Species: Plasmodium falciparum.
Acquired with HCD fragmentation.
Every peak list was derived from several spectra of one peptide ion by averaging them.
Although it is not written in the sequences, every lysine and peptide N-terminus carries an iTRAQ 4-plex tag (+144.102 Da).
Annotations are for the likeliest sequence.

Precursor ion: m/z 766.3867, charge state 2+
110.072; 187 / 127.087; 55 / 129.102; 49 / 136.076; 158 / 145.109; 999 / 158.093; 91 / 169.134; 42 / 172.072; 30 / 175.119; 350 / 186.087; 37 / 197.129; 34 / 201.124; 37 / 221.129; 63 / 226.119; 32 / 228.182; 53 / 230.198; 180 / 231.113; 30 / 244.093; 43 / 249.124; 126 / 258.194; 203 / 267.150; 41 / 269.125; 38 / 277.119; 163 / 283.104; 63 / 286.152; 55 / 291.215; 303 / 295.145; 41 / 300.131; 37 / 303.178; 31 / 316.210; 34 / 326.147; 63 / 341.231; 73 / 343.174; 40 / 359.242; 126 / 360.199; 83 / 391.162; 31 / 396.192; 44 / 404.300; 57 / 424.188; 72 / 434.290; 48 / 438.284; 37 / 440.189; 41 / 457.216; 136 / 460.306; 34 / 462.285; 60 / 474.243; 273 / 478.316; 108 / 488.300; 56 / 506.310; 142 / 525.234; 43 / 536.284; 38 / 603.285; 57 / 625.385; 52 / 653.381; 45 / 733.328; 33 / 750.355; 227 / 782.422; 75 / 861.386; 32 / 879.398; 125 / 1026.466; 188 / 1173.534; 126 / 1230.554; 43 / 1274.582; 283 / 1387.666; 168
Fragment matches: 175.119 (y1), 303.178 (y2), 360.199 (y3), 474.243 (y4), 603.285 (y5), 750.355 (y6), 879.398 (y7), 1026.466 (y8), 1173.534 (y9), 1274.582 (y10), 258.194 (b1), 359.242 (b2), 506.310 (b3), 653.381 (b4), 782.422 (b5), 158.093 (y1-NH3), 286.152 (y2-NH3), 343.174 (y3-NH3), 457.216 (y4-NH3), 733.328 (y6-NH3), 861.386 (y7-H2O), 341.231 (b2-H2O), 488.300 (b3-H2O), 230.198 (a1), 478.316 (a3), 625.385 (a4), 172.072 (int NG), 186.087 (int GQ), 221.129 (int TF-CO), 231.113 (int TF-H2O), 244.093 (int EN), 249.124 (int TF), 267.150 (int FF-CO), 277.119 (int FE), 295.145 (int FF), 300.131 (int NGQ), 391.162 (int FEN), 396.192 (int TFF), 424.188 (int FFE), 525.234 (int TFFE), 145.109 (tag ion)
Candidate: ITFFEFENGQR
Est. probability: 99%
Modified residues: only the fixed ones | Chemical formula: C68[13C]3H102N17[15N]O20 | Calculated monoisotopic mass: 1530.7589 Da | Intensity explained: 75% | Bond coverage: 10 of 10 | Order taken from the database: none